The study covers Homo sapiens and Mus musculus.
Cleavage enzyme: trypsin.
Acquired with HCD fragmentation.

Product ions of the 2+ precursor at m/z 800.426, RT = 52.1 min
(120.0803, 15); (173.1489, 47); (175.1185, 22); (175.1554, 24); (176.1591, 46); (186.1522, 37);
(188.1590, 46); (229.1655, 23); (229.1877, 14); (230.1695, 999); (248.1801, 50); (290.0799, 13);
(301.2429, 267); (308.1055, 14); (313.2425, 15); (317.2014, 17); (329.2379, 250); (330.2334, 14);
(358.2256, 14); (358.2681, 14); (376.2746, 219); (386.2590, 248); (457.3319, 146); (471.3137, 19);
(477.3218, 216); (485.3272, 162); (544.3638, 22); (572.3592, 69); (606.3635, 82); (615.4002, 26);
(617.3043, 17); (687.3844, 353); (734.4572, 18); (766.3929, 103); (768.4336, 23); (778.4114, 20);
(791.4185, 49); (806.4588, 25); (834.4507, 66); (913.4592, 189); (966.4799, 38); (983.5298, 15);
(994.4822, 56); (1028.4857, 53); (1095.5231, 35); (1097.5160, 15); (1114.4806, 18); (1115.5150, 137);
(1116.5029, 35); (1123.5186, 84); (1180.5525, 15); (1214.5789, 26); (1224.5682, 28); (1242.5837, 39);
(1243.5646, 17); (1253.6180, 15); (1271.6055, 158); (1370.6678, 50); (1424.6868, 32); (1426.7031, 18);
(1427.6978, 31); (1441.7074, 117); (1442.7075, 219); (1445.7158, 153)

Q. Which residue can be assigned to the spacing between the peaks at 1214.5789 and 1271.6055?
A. Observed 57.0266, residue mass 57.0215, matched to glycine (G).

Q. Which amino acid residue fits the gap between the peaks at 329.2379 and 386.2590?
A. The spacing of 57.0211 matches glycine (G), whose residue mass is 57.0215.

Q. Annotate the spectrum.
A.
y1+ +K(tmt) 376.27
y2+ +T 477.32
y3+ +E 606.36
y4+ +C(cam) 766.39
y5+ +F 913.46
y6+ +D 1028.49
y7+ +S 1115.52
y8+ +V 1214.58
y9+ +G 1271.61
b1+ +(tmt)-V 329.24
b2+ +G 386.26
b3+ +V 485.33
b4+ +S 572.36
b5+ +D 687.38
b6+ +F 834.45
b7+ +C(cam) 994.48
b8+ +E 1123.52
b9+ +T 1224.57
y7-H2O+ 1097.52
a1+ 301.24
a2+ 358.27
a3+ 457.33
a4+ 544.36
a6+ 806.46
a8+ 1095.52
precursor-H2O++ 791.42
internal-C(cam)E 290.08
internal-FC(cam) 308.11
imm F 120.08
tag ion 230.17

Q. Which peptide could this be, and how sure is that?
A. (tmt)-VGVSDFC(cam)ETK(tmt) - 0.99

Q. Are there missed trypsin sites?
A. Missed sites: 0.

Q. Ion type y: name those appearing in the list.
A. y1, y2, y3, y4, y5, y6, y7, y8 and y9.

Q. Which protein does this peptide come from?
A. DNA-directed RNA polymerase II subunit RPB2 (POLR2B, P30876, Homo sapiens), residues 351 to 360 (shared; other genes: 1).